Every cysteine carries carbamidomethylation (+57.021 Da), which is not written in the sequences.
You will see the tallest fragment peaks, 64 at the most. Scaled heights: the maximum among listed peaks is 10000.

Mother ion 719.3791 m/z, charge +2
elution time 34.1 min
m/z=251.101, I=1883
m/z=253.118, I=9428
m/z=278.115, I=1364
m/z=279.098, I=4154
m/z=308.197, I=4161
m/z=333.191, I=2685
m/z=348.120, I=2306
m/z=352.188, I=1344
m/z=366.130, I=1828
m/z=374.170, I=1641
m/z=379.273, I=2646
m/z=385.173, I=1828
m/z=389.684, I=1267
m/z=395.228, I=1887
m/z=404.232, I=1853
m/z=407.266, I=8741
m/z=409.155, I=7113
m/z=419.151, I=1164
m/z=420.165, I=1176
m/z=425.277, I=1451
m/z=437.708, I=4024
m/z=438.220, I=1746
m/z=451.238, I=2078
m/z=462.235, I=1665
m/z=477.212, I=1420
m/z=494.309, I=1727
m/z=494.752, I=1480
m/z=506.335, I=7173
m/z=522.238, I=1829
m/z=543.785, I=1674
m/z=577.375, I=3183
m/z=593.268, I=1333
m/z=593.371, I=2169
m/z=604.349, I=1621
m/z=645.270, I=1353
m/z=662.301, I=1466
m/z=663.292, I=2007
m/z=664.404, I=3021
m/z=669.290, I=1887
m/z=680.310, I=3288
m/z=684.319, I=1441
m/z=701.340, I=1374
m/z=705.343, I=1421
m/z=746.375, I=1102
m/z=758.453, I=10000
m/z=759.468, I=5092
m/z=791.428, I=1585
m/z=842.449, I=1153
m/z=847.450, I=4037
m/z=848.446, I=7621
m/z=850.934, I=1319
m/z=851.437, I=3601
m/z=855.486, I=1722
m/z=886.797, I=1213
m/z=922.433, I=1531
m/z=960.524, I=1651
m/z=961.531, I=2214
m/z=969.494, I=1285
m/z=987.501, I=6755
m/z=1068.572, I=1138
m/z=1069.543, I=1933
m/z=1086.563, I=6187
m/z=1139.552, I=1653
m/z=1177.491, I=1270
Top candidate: MNYLASPPLVVAY
ID confidence: 99%
PTMs: none
Formula: C68H104N14O18S
Calculated monoisotopic mass: 1436.7374 Da
Mass error: +4.4 ppm
Matched intensity: 47%
Bonds covered: 7 of 12
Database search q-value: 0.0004
Measured neutral mass: 1436.744 Da
Termini: one end was not made by the enzyme
Order taken from the database: M1-Y3, P7-L9, A12-Y13
Explained peaks: {"y7+": 758.45, "y2+": 253.12, "internal PPLV": 407.27, "internal PPLVV": 506.34, "b3+": 409.16, "b9+": 987.50, "b10+": 1086.56, "internal PPL": 308.20, "b6+": 680.31, "internal PPLVVA": 577.38, "b6-NH3+": 663.29, "b10-NH3+": 1069.54, "internal SPPL": 395.23, "b4+": 522.24, "internal NYLA": 462.24, "b6-H2O+": 662.30, "y3+": 352.19, "b5+": 593.27, "b9-H2O+": 969.49, "b10-H2O+": 1068.57}

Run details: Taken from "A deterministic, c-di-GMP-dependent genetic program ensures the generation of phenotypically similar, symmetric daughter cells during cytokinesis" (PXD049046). The sample was taken from Myxococcus xanthus. Peptides were generated by digestion with trypsin. Data were collected with HCD fragmentation on Orbitrap Exploris 480.